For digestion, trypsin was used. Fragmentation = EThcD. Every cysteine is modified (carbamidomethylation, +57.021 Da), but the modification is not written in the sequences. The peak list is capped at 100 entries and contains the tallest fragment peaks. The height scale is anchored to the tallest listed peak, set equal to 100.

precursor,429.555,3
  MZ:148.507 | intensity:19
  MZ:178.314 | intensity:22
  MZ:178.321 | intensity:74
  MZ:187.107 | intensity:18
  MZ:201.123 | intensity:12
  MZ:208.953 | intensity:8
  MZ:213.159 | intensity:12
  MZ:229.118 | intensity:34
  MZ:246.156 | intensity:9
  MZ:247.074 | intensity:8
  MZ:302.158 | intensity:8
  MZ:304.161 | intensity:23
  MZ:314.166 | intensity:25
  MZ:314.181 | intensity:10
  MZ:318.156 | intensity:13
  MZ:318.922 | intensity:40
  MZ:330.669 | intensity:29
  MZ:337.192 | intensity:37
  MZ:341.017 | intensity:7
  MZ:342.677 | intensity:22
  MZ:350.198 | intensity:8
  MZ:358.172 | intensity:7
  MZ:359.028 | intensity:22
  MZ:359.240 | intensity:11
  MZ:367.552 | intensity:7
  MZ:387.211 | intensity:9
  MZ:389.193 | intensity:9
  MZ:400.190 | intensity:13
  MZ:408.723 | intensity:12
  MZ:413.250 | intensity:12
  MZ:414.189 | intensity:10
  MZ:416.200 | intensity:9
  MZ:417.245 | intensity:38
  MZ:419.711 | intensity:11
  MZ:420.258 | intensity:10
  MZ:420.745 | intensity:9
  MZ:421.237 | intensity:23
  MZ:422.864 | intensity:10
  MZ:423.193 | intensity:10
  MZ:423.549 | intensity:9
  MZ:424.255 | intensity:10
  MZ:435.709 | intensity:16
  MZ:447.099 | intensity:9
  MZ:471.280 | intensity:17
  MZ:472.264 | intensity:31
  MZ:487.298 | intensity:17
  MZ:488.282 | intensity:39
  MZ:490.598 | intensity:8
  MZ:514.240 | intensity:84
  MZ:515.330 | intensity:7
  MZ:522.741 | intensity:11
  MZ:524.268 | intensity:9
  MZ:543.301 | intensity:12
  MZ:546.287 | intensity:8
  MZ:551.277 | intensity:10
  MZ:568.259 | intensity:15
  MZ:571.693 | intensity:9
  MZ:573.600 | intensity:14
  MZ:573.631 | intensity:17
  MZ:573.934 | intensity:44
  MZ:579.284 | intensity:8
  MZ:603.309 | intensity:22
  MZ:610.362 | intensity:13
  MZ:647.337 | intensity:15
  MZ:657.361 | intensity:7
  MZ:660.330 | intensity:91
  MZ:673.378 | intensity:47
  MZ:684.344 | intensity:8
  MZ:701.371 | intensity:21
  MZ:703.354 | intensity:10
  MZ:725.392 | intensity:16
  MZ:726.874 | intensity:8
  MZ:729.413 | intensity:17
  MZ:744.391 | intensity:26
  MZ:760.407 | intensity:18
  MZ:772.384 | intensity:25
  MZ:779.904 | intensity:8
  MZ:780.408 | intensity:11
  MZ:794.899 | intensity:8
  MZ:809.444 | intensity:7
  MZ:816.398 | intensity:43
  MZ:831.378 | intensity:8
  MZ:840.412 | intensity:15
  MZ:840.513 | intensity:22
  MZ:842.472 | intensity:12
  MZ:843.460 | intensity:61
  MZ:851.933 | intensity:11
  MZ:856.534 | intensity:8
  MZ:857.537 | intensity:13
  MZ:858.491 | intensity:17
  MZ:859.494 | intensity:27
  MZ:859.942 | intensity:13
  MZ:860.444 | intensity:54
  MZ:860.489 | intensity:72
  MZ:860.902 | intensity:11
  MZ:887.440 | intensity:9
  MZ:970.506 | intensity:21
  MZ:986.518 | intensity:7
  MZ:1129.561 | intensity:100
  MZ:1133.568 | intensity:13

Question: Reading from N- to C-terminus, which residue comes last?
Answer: Arginine, i.e. R.

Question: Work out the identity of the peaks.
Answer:
304.16  y(2)
417.25  y(3)
488.28  y(4)
603.31  y(5)
302.16  y(5) 2+
660.33  y(6)
330.67  y(6) 2+
387.21  y(7) 2+
986.52  y(10)
472.26  z(4)
970.51  z(10)
1133.57  z(11)
514.24  b(5)
314.17  b(6) 2+
684.34  b(7)
342.68  b(7) 2+
400.19  b(8) 2+
435.71  b(9) 2+
318.16  c(2)
389.19  c(3)
701.37  c(7)
816.40  c(8)
887.44  c(9)
1129.56  c(11)
423.55  p-H2O 3+

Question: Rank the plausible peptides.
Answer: HYAAAIGDALER - 99%

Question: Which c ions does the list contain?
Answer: c2, c3, c7, c8, c9 and c11.